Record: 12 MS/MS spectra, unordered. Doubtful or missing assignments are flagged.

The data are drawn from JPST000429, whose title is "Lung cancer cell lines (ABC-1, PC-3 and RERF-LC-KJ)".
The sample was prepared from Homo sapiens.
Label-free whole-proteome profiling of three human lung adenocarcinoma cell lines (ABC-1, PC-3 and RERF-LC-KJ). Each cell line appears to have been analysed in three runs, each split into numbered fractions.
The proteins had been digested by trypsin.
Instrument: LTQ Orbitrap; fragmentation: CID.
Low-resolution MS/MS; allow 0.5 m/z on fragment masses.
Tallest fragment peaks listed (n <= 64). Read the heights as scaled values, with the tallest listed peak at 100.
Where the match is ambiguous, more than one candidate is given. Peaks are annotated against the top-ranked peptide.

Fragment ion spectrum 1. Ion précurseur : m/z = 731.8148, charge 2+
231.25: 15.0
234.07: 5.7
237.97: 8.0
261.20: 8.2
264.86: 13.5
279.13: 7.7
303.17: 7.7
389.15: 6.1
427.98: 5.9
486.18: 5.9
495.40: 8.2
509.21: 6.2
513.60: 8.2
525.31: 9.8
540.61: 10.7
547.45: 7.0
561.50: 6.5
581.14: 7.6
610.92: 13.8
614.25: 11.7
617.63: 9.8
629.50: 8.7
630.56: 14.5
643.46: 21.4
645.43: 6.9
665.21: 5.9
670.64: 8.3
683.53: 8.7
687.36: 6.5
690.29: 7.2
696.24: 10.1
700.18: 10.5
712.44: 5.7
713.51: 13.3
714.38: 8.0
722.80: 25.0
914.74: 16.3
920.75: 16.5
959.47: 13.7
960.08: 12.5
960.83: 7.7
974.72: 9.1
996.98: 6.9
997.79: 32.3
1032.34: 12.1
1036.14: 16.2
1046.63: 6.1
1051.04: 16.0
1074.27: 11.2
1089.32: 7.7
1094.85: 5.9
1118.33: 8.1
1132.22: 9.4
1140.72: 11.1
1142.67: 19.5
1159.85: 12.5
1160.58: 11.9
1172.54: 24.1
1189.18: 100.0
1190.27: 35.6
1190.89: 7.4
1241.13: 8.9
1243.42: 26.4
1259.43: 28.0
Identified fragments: 303.17 -> y3; 389.15 -> b3; 486.18 -> b4-H2O; 629.50 -> y5; 722.80 -> precursor-H2O++; 959.47 -> y8; 1074.27 -> y9; 1160.58 -> b9; 1172.54 -> y10-NH3; 1189.18 -> y10; 1190.27 -> y10 13C; 1259.43 -> b10
Matches:
1. C[+71.0371]VDDSQDYYVGK	85%

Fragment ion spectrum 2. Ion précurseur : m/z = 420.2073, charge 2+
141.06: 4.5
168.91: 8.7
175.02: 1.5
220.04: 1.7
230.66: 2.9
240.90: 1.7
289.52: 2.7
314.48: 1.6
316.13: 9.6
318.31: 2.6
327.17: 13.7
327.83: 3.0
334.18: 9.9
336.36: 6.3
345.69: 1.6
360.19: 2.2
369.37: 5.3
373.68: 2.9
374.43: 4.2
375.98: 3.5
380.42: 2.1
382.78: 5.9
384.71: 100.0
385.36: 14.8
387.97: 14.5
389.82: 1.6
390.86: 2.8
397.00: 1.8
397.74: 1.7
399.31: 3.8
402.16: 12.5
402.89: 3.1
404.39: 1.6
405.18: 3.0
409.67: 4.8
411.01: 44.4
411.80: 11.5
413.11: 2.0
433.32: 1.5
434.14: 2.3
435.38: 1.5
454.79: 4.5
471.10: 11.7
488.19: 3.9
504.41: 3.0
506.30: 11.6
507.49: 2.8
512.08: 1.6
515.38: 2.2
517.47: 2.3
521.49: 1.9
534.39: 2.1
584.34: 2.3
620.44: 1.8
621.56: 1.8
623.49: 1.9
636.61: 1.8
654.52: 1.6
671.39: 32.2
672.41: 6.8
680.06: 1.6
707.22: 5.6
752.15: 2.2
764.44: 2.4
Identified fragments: 141.06 -> a2; 168.91 -> b2; 316.13 -> y5-H2O; 327.17 -> y8-H2O++; 334.18 -> y5; 369.37 -> b4; 384.71 -> y9++; 411.01 -> precursor-H2O++; 471.10 -> y6; 488.19 -> b5-H2O; 506.30 -> b5; 507.49 -> b5 13C; 584.34 -> y7; 671.39 -> y8; 672.41 -> y8 13C; 764.44 -> b9
Matches:
1. APSIHGGSGG	99%
PTMs: none; Monoisotopic mass: 838.3933 Da; Intensity explained: 62%; Bond coverage: 6 of 9; Order taken from the database: G6-G9

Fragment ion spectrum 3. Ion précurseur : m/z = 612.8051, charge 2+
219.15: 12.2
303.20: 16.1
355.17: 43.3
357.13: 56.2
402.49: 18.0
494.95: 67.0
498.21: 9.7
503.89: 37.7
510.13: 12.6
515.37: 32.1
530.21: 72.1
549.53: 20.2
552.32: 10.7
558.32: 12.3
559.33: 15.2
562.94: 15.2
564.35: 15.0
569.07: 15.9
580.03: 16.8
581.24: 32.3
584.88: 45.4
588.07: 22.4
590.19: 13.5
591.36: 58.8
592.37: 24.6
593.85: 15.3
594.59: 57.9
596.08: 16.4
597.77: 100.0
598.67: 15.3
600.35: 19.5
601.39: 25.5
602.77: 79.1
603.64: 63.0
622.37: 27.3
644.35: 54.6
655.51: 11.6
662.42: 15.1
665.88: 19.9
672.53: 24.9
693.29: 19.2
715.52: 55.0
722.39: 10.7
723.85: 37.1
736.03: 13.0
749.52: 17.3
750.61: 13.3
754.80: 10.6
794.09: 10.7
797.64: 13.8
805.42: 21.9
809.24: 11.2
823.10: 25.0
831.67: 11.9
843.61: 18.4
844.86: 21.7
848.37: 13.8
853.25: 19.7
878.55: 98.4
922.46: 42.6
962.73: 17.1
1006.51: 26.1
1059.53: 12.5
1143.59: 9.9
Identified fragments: 219.15 -> b2; 303.20 -> y2; 503.89 -> y8++; 510.13 -> b4; 515.37 -> y4; 564.35 -> b5-NH3; 581.24 -> b5; 644.35 -> y5; 693.29 -> b6-NH3; 715.52 -> y6; 805.42 -> b7-H2O; 878.55 -> y7; 922.46 -> b8; 1006.51 -> y8; 1059.53 -> b9
Matches:
1. FAQYAEIVHF	99%
PTMs: none; Monoisotopic mass: 1223.5975 Da; Intensity explained: 27%; Bond coverage: 7 of 9; Order taken from the database: F1-A2, I7-V8

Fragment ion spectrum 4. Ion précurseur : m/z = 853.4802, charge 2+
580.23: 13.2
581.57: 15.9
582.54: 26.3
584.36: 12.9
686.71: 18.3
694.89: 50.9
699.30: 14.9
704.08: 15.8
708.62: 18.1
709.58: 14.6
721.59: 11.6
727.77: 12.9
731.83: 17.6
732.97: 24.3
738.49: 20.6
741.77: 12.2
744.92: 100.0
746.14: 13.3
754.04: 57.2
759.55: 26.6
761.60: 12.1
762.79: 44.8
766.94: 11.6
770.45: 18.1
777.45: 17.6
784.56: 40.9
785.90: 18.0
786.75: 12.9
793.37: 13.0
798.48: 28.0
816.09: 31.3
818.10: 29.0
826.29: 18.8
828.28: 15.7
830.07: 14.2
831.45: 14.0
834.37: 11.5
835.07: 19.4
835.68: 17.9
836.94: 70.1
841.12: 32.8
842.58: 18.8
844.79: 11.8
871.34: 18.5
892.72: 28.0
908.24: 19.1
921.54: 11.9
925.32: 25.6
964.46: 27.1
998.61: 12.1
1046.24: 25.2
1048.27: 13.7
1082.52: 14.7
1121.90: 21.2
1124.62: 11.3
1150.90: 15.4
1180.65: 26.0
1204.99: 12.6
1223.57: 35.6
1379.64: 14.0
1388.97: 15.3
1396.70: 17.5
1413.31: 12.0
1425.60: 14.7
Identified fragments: 582.54 -> b5 or y5; 732.97 -> y13++; 798.48 -> b7; 844.79 -> precursor-H2O++; 1124.62 -> y10 or b10; 1223.57 -> b11
Matches:
1. IQNILSEKPTVTTVY	95%
PTMs: none; Monoisotopic mass: 1704.9298 Da; Intensity explained: 10%; Bond coverage: 3 of 14; Order taken from the database: I1-Q2, N3-E7, K8-V11, T12-Y15

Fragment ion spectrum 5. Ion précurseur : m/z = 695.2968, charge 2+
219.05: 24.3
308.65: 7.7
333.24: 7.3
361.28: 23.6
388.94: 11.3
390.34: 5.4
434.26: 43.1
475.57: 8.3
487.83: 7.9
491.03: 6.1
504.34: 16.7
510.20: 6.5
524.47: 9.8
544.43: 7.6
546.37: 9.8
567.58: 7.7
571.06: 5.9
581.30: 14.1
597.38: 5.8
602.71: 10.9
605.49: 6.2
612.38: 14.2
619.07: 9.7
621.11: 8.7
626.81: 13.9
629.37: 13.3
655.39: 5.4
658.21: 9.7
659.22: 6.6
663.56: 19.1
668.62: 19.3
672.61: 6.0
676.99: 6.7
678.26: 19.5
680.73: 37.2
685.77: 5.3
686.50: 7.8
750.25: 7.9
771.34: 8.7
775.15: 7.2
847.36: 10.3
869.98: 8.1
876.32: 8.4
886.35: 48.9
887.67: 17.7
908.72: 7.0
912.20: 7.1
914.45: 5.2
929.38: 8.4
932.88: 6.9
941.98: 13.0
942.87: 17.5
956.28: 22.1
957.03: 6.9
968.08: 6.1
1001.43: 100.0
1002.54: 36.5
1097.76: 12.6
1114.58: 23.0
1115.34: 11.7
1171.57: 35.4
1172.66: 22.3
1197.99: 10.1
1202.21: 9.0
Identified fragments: 219.05 -> b2; 333.24 -> y3; 361.28 -> a4; 434.26 -> y4; 504.34 -> b5; 597.38 -> y5; 619.07 -> b6; 686.50 -> precursor-H2O++; 771.34 -> y6; 775.15 -> b7-H2O; 886.35 -> y7; 956.28 -> b8; 1001.43 -> y8; 1002.54 -> y8 13C; 1114.58 -> y9; 1171.57 -> y10; 1172.66 -> y10 13C
Matches:
1. M[+15.9949]AGIDDC[+71.0371]YTSAR	90%

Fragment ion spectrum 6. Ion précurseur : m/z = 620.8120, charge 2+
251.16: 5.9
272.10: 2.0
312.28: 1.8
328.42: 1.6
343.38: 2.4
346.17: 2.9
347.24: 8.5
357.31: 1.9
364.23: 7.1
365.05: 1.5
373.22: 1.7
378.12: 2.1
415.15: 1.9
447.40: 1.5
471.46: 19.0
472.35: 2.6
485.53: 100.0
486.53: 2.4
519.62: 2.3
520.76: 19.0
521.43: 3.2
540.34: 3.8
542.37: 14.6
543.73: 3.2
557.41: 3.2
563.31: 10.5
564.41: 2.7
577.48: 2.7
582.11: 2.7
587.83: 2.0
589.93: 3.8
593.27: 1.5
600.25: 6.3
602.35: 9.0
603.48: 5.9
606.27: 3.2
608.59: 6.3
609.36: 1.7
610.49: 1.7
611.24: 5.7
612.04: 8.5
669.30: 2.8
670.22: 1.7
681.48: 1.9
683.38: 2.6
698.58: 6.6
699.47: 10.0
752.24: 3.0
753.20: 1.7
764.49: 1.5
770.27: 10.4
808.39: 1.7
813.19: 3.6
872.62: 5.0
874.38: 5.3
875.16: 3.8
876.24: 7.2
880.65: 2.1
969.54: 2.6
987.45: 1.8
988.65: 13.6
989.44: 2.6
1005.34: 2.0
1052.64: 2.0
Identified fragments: 471.46 -> y4; 472.35 -> y4 13C; 485.53 -> y9++; 520.76 -> y10++; 542.37 -> y5; 600.25 -> b6; 612.04 -> precursor-H2O++; 698.58 -> y7; 699.47 -> b7; 770.27 -> b8; 872.62 -> y8; 969.54 -> y9
Matches:
1. AEAPC[+71.0371]GVAPQAR	90%

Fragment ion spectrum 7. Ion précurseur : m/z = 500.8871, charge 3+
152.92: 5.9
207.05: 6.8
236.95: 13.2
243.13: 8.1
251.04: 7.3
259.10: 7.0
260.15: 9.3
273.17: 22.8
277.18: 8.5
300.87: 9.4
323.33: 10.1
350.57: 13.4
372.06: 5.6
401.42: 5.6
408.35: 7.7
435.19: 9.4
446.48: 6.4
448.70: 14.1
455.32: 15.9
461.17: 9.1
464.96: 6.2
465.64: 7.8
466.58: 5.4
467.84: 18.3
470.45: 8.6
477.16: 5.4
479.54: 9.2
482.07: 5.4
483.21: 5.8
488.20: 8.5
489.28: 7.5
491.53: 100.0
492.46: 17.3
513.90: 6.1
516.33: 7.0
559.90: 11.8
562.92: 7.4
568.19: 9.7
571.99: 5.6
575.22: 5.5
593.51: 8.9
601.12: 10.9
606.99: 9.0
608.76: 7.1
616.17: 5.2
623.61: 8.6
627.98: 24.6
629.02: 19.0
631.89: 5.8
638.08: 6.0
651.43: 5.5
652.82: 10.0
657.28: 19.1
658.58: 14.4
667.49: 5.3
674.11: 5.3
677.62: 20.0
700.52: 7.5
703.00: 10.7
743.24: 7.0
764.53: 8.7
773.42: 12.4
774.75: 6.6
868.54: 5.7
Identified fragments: no assignments
Matches: not identified

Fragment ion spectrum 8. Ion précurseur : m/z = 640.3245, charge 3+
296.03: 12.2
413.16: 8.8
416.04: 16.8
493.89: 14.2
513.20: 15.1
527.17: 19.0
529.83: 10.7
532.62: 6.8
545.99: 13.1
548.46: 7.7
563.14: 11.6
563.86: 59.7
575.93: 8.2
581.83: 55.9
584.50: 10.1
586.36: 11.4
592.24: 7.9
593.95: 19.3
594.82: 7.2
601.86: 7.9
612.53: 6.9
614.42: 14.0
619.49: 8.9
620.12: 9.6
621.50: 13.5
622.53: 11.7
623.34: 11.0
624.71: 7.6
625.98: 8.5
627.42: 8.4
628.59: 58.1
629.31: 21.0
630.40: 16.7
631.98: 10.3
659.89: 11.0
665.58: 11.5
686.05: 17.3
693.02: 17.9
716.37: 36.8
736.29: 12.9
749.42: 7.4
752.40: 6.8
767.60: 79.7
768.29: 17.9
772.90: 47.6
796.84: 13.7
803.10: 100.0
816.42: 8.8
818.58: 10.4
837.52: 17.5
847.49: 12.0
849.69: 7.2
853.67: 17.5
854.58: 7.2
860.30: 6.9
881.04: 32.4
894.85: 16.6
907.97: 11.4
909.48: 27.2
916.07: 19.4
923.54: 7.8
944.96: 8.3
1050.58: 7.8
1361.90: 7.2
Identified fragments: 296.03 -> b3-H2O; 493.89 -> y8++; 548.46 -> b5; 592.24 -> b11++; 593.95 -> y10++; 601.86 -> y16+++; 686.05 -> y12++; 736.29 -> y6; 767.60 -> y13++; 803.10 -> y14++; 849.69 -> y7; 853.67 -> y15++
Matches:
1. DPTAYALAEHLSELYPK at M+1	90%
PTMs: none; Monoisotopic mass: 1916.9520 Da; Intensity explained: 27%; Bond coverage: 9 of 16; Order taken from the database: A6-L7, A8-E9, S12-K17

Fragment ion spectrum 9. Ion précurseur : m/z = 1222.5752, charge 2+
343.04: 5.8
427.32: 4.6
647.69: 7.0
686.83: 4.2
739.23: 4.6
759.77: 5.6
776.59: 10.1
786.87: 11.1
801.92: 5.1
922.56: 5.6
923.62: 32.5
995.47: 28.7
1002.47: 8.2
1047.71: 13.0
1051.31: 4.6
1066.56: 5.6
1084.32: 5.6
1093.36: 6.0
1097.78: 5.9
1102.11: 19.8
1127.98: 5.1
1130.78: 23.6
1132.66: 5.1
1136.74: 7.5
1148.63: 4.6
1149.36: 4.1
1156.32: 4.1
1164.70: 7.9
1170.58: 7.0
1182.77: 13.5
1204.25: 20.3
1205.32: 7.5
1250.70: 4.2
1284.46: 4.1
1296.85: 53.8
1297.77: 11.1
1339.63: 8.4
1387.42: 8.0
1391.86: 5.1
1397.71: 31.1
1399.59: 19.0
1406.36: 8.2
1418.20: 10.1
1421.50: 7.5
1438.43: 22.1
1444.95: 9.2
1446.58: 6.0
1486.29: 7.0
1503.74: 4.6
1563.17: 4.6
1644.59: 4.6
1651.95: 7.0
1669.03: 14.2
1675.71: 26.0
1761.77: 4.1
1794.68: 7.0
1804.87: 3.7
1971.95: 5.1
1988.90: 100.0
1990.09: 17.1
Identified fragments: 647.69 -> y5; 776.59 -> y6; 923.62 -> y7; 1047.71 -> b9; 1093.36 -> y18-H2O++; 1102.11 -> y18++; 1130.78 -> b10-H2O; 1148.63 -> b10; 1182.77 -> y9-NH3; 1296.85 -> y10; 1297.77 -> y10 13C; 1397.71 -> y11; 1503.74 -> b13-H2O; 1651.95 -> b14-NH3; 1669.03 -> b14; 1675.71 -> y13; 1804.87 -> y14; 1971.95 -> y16-NH3; 1988.90 -> y16; 1990.09 -> y16 13C
Matches:
1. IQTLPSEYDTPLYFEEDEVR	99%
PTMs: none; Monoisotopic mass: 2443.1431 Da; Intensity explained: 56%; Bond coverage: 9 of 19; Order taken from the database: I1-Q2, T3-L4, P5-S6, Y8-D9, P11-Y13, E16-R20

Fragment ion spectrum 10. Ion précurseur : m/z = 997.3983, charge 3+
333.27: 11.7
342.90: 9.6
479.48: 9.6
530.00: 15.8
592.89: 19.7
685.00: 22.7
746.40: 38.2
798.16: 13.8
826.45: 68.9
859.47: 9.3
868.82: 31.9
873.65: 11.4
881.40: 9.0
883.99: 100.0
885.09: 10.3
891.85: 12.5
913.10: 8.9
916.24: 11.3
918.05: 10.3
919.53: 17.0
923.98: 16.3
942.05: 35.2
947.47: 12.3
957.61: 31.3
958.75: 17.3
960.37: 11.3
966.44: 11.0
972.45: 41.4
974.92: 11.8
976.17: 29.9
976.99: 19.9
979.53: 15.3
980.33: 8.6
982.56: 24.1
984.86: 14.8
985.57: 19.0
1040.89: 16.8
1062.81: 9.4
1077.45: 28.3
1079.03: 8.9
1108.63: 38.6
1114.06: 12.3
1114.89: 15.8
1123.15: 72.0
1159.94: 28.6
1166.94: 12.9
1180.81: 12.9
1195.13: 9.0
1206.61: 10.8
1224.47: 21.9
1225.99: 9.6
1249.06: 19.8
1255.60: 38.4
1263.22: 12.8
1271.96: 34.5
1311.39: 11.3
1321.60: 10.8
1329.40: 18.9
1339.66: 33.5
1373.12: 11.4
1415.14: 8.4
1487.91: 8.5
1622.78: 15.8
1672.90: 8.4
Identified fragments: 746.40 -> b7; 859.47 -> b16-H2O++; 868.82 -> b16++; 972.45 -> b9-H2O; 1077.45 -> b10; 1206.61 -> b11-H2O or b22-H2O++; 1224.47 -> b11; 1255.60 -> y10; 1321.60 -> b12-H2O; 1339.66 -> b12; 1622.78 -> b15
Matches:
1. SEPDDSDPFSFDGPEIMGC[+71.0371]TGC[+71.0371]QIDW	60%

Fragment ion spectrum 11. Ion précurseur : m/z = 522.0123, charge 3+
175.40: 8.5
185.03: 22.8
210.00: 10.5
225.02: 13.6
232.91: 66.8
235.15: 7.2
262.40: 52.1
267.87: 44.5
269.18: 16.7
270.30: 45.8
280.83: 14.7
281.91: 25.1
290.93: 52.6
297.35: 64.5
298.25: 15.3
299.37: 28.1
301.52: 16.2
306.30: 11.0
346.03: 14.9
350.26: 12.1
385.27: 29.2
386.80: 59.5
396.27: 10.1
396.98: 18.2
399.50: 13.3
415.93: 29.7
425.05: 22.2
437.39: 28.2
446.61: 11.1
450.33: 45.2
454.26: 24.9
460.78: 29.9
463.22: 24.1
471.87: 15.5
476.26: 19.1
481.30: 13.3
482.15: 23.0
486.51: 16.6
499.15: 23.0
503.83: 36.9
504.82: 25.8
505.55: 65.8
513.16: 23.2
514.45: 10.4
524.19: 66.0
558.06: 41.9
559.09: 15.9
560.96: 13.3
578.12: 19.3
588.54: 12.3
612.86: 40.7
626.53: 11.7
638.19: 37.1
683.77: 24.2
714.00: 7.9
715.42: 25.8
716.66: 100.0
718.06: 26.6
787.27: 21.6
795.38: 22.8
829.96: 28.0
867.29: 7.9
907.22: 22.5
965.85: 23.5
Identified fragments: no assignments
Matches: no peptide assigned

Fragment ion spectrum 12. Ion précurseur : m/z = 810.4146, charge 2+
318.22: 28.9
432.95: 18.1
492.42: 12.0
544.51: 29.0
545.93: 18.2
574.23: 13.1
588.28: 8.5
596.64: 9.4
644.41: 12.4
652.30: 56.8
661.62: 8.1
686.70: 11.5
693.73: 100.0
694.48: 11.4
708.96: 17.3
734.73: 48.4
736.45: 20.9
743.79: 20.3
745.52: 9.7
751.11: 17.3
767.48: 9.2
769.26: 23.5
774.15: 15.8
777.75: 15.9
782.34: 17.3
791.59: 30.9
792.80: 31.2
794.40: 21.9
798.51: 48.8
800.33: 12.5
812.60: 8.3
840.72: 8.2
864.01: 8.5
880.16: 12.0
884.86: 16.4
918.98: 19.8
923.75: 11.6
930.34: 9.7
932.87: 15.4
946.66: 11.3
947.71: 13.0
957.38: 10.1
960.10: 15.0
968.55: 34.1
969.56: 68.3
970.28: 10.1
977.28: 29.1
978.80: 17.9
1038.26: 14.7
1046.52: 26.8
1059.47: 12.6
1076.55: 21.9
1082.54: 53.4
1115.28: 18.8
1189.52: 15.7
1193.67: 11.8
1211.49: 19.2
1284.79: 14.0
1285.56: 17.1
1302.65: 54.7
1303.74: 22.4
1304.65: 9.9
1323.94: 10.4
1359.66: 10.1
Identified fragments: 318.22 -> y3; 544.51 -> y5; 652.30 -> b5; 693.73 -> y12++; 968.55 -> y9; 977.28 -> b8; 1059.47 -> b9-NH3; 1076.55 -> b9; 1082.54 -> y10; 1189.52 -> b10; 1193.67 -> y11-H2O; 1211.49 -> y11; 1285.56 -> b11-NH3; 1302.65 -> b11; 1303.74 -> b11 13C; 1359.66 -> b12
Matches:
1. AYC[+71.0371]ENPDIVLIGNK	90%